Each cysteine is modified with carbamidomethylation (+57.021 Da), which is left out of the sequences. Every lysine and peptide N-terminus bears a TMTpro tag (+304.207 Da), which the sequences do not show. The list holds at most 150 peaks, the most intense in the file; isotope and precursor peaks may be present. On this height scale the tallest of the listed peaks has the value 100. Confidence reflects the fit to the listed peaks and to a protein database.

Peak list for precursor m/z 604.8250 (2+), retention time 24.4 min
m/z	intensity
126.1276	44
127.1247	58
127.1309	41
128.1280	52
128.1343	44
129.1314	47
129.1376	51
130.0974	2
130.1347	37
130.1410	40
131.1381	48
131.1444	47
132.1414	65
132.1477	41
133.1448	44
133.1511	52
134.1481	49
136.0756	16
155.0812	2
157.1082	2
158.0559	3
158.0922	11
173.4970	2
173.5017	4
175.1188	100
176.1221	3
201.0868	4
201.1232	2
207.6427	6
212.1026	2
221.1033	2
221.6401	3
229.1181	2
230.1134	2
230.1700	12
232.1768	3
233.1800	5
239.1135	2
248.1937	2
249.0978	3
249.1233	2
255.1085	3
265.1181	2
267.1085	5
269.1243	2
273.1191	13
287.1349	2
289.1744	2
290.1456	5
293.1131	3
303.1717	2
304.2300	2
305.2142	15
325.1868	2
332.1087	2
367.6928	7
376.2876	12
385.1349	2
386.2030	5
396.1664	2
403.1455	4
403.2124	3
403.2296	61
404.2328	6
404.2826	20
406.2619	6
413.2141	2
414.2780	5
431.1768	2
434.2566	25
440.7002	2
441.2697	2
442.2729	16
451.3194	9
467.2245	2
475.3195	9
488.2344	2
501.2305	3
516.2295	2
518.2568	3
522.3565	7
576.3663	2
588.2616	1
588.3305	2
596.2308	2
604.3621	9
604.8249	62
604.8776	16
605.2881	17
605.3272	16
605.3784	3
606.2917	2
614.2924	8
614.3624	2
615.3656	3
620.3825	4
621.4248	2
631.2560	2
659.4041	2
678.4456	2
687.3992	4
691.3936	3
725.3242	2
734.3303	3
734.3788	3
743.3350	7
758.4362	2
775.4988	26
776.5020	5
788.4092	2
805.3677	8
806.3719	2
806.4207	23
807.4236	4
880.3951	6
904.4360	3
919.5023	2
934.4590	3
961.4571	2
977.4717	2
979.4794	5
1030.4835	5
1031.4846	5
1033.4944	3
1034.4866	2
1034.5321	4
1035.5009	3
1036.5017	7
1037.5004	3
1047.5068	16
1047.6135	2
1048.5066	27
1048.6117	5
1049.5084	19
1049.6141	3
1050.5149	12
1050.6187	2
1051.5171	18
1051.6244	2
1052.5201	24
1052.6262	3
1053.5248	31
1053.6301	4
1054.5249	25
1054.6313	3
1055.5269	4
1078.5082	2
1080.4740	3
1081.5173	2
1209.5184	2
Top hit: VAESDLDR - 99%
Modified residues: only the fixed ones | Calculated mass: 1207.6369 Da | Intensity explained: 67% | Backbone bonds with an ion: 6 of 7 | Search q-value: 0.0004 | From protein: RCG51066 (Elmod2, A6IYF4) | Protein's organism: Rattus norvegicus | Observed mass: 1207.635 Da | Order not shown by the fragments: E3-S4
Marked peaks: 126.1276 = tag reporter; 127.1247 = tag reporter; 127.1309 = tag reporter; 128.1280 = tag reporter; 128.1343 = tag reporter; 129.1314 = tag reporter; 129.1376 = tag reporter; 130.1347 = tag reporter; 130.1410 = tag reporter; 131.1381 = tag reporter; 131.1444 = tag reporter; 132.1414 = tag reporter; 132.1477 = tag reporter; 133.1448 = tag reporter; 133.1511 = tag reporter; 134.1481 = tag reporter; 157.1082 = y(1)-H2O; 158.0922 = y(1)-NH3; 175.1188 = y(1); 176.1221 = y(1) isotope; 273.1191 = y(2)-NH3; 290.1456 = y(2); 305.2142 = cleaved tag; 332.1087 = int. ESD; 376.2876 = a(1); 386.2030 = y(3)-NH3; 403.1455 = int. AESD; 403.2296 = y(3); 404.2328 = y(3) isotope; 404.2826 = b(1); 431.1768 = int. SDLD; 475.3195 = b(2); 501.2305 = y(4)-NH3; 518.2568 = y(4); 576.3663 = a(3); 588.2616 = y(5)-NH3; 604.8249 = parent++; 605.3272 = parent++ isotope; 691.3936 = b(4); 734.3303 = y(6); 788.4092 = b(5)-H2O; 805.3677 = y(7); 806.3719 = y(7) isotope; 806.4207 = b(5); 807.4236 = b(5) isotope; 919.5023 = b(6); 1034.5321 = b(7)
Apparently also in the isolation window: HYEAEHEFYER, charge 3, m/z 605.29; its peaks: 467.2245 = y(3); 614.2924 = y(4); 734.3788 = b(3); 743.3350 = y(5); 880.3951 = y(6); 934.4590 = b(5); 1080.4740 = y(8); 1209.5184 = y(9)

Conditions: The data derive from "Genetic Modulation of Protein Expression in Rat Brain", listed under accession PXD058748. Organism(s): Rattus norvegicus. The sample: material: whole brain. The digestion used trypsin. Acquisition: HCD on Orbitrap Fusion.